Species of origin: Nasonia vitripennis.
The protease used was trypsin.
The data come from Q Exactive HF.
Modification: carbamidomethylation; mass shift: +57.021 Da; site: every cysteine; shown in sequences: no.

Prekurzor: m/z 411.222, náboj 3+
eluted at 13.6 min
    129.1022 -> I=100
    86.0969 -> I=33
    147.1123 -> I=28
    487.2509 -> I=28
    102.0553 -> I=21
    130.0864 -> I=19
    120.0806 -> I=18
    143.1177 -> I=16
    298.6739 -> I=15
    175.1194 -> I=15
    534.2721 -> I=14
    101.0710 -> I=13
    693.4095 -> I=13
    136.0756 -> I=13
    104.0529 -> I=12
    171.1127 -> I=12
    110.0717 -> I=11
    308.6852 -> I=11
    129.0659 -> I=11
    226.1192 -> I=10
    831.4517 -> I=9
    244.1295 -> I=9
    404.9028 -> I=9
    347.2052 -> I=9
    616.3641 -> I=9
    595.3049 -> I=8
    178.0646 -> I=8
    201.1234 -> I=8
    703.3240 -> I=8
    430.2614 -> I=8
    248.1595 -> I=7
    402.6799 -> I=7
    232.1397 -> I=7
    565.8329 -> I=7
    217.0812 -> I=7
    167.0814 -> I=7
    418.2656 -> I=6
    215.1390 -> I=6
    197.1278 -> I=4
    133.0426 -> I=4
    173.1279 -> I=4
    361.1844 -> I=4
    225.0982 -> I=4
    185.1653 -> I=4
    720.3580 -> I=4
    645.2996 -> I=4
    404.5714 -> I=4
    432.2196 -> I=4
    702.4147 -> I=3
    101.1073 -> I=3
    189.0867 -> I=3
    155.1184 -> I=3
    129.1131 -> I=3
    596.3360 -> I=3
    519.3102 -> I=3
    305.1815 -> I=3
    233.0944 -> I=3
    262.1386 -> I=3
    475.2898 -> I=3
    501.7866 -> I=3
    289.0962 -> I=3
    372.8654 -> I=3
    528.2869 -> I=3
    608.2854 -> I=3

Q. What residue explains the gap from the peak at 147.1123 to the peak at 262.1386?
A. A difference of 115.0263 is observed; it matches aspartate (D), residue mass 115.0269.

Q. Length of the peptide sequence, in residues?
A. The peptide is 11 residues long.

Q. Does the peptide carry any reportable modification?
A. Negative.

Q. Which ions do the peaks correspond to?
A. Imm-Q 101.07, a1+ 101.11, Imm-E 102.06, y1-H2O+ 129.10, y1-NH3+ 130.09, y1+ 147.11, y4++ 244.13, y2+ 262.14, b6++ 308.69, b4+ 430.26, y4+ 487.25, b10-H2O++ 534.27, b6+ 616.36, y6+ 703.32

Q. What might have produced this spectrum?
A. KTVTVSEPQDK
Est. probability: 99%